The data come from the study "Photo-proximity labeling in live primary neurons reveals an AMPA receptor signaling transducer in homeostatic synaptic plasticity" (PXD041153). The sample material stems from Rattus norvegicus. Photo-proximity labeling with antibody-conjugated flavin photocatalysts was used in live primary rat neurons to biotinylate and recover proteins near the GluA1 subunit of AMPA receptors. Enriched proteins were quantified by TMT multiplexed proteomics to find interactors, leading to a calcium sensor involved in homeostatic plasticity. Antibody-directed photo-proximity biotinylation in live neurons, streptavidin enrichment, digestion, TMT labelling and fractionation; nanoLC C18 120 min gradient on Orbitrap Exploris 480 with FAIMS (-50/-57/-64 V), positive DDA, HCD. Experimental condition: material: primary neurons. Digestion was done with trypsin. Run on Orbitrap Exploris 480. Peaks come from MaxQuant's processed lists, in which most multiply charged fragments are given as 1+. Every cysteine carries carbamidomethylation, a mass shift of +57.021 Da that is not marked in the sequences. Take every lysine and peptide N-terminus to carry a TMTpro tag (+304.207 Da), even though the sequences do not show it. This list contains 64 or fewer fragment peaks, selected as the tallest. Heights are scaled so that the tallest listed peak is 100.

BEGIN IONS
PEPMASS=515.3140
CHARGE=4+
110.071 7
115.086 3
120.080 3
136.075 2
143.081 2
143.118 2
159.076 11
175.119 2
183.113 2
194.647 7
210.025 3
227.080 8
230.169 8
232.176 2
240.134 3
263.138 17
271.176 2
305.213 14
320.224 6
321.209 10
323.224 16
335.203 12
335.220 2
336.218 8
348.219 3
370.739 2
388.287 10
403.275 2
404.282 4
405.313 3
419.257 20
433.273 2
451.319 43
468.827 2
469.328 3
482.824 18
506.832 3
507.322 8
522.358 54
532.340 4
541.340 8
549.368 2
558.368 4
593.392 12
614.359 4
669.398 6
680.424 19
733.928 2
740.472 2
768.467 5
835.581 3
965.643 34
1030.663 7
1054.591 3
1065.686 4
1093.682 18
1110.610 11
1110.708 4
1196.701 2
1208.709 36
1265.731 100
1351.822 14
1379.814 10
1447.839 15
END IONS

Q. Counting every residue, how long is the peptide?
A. 11 amino acid residues.

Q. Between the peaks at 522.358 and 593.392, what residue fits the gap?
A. Difference 71.034, in line with alanine (A) (residue mass 71.037).

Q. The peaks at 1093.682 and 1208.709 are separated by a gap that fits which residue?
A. Spacing 115.027 -> aspartate (D), residue mass 115.027.

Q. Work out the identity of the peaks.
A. y1 +K 451.32, y2 +A 522.36, y3 +A 593.39, y4 +S 680.42, b1 +N 419.26, b2 +L 532.34, b3(2+) +K 482.82, b4 +E 1093.68, b5 +D 1208.71, b6 +G 1265.73, b8-H2O 1447.84, a4 1065.69, internal AA-CO 115.09, internal AA 143.08, internal SA 159.08, tag ion 305.21

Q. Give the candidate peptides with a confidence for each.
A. {"NLKEDGISAAK": "99%"}

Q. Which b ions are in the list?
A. b1, b2, b3, b4, b5 and b6.

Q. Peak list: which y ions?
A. y1, y2, y3 and y4.

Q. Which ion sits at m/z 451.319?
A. m/z 451.319: y1, the last residue (K), charge 1+.